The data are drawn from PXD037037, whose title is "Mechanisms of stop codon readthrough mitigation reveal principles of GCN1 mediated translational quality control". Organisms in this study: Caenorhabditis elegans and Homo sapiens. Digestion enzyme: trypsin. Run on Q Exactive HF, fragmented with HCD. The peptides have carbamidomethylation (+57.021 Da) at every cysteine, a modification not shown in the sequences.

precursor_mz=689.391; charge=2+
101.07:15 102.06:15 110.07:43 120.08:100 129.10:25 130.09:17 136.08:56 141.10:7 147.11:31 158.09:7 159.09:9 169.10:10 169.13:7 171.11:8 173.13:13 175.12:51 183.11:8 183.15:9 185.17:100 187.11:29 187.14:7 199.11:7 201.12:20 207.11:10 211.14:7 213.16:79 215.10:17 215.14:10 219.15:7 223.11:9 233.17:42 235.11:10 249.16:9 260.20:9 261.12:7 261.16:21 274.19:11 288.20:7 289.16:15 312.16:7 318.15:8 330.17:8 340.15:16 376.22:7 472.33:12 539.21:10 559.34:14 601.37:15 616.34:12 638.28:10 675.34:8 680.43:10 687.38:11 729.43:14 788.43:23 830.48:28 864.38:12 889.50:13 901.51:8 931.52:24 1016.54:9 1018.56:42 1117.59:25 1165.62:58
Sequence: LVFSTTQEALIR (firm)
Modifications: none | Molecular formula: C62H104N16O19 | Intensity explained: 46% | Cleavages seen: 9 of 11 | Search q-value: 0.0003 | From protein: Acyl-coenzyme A thioesterase 8 (C37H5.13, Q95Q68) | Location: 391-402 | Species: Caenorhabditis elegans | Residues whose order the peaks leave open: L1-V2, A9-L10
Ion assignments:
101.07 15 imm. Q
102.06 15 imm. E
110.07 43 ?
120.08 100 imm. F
129.10 25 ?
130.09 17 ?
136.08 56 ?
141.10 7 ?
147.11 31 ?
158.09 7 y1-NH3
159.09 9 ?
169.10 10 ?
169.13 7 ?
171.11 8 ?
173.13 13 ?
175.12 51 y1
183.11 8 ?
183.15 9 ?
185.17 100 a2
187.11 29 ?
187.14 7 ?
199.11 7 ?
201.12 20 ?
207.11 10 internal-FS-CO
211.14 7 ?
213.16 79 b2
215.10 17 ?
215.14 10 ?
219.15 7 ?
223.11 9 ?
233.17 42 ?
235.11 10 internal-FS
249.16 9 ?
260.20 9 ?
261.12 7 ?
261.16 21 ?
274.19 11 ?
288.20 7 y2
289.16 15 ?
312.16 7 ?
318.15 8 ?
330.17 8 ?
340.15 16 ?
376.22 7 ?
472.33 12 y4
539.21 10 ?
559.34 14 ?
601.37 15 y5
616.34 12 ?
638.28 10 ?
675.34 8 ?
680.43 10 ?
687.38 11 ?
729.43 14 y6
788.43 23 ?
830.48 28 y7
864.38 12 ?
889.50 13 ?
901.51 8 ?
931.52 24 y8
1016.54 9 ?
1018.56 42 y9
1117.59 25 ?
1165.62 58 y10